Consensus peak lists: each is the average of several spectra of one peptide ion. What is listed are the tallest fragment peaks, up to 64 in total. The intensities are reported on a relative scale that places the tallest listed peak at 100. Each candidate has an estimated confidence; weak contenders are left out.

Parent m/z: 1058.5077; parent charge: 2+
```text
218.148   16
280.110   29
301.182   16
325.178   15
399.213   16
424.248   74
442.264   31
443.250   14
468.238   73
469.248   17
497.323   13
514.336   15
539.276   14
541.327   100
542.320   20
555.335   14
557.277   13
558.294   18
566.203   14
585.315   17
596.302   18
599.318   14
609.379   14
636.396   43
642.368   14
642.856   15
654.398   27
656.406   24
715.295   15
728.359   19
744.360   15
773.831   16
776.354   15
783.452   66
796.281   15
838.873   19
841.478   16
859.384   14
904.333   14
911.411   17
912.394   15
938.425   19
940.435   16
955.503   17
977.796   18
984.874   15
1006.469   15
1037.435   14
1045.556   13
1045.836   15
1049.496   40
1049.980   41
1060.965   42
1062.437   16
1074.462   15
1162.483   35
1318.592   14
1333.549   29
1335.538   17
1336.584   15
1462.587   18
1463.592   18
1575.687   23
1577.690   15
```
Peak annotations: 218.148 y2; 468.238 y4; 596.302 y5; 911.411 y8; 1074.462 y9; 1333.549 y12; 1462.587 y13; 1575.687 y14; 442.264 b5; 541.327 b6; 654.398 b7; 783.452 b8; 955.503 b10; 325.178 b4-H2O; 424.248 b5-H2O; 636.396 b7-H2O; 1049.496 p-H2O^2+; 1049.980 p-NH3^2+; 469.248 y4 isotope; 1463.592 y13 isotope
Likeliest peptide: LGATVVLEGDSYDEAQSYAK [0.99]
Mods: none
Monoisotopic mass: 2115.0008 Da
Residues the ladder does not order: L1-V5, G9-D10, D13-A15, S17-Y18, A19-K20

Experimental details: The origin of the sample is Zea mays. The spectra were recorded with CID fragmentation.